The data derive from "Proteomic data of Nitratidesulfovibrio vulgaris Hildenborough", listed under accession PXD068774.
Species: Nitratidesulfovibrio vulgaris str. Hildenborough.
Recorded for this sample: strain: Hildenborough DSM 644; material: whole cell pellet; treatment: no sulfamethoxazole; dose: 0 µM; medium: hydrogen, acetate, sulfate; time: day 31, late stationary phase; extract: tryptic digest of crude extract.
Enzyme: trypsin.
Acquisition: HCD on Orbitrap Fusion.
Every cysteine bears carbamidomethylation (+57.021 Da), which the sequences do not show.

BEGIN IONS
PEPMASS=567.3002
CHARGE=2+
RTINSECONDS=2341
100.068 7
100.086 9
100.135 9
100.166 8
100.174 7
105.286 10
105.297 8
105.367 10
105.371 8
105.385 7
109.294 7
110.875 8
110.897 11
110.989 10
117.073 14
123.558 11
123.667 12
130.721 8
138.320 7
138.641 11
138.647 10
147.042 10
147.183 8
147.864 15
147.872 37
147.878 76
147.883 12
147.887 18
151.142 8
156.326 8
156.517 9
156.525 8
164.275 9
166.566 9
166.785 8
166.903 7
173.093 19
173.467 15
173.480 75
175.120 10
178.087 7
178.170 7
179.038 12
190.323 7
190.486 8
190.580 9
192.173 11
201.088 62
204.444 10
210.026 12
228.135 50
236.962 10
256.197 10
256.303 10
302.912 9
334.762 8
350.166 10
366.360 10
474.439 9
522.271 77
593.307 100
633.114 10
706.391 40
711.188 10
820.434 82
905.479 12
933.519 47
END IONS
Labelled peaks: 175.120 y1 +R, 522.271 y4 +PSY, 593.307 y5 +A, 706.391 y6 +I, 820.434 y7 +N, 933.519 y8 +L, 201.088 b2 +AE, 173.093 a2
Proposed peptide: AELNIAPSYR
Confidence in the match: 99%
Mods: none; Molecular formula: C50H80N14O16; Mass error: -1.6 ppm; Matched intensity: 36%; Organism: Nitratidesulfovibrio vulgaris; Stretches of unproven order: A1-E2, P7-Y9